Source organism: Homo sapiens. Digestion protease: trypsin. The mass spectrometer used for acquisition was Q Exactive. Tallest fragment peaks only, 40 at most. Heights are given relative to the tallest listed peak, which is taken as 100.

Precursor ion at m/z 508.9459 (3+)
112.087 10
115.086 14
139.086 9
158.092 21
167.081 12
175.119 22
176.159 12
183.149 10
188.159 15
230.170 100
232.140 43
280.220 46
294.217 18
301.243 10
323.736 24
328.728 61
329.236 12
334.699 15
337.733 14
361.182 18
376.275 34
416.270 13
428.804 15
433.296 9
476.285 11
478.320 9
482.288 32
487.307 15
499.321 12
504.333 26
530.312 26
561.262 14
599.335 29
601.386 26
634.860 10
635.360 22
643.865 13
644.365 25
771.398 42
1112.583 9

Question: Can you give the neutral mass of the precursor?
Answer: First m/z − 1.00728, then × 3: 1523.816 Da.

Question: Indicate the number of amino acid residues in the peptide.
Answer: The peptide is 9 residues long.

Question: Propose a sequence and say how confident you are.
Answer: [+229.1629]-K[+229.1629]S[+79.9663]PLAEEGR - 0.99

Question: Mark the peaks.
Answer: 112.087 [R-NH3 immonium], 158.092 [y1-NH3], 175.119 [y1], 230.170 [tag ion], 232.140 [y2], 294.217 [b1++], 328.728 [b2-H3PO4++], 361.182 [y3], 476.285 [p-H3PO4+++], 561.262 [y5], 771.398 [y7]

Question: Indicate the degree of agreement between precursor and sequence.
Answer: Compared with the calculated m/z (508.9444), the error amounts to +2.9 ppm.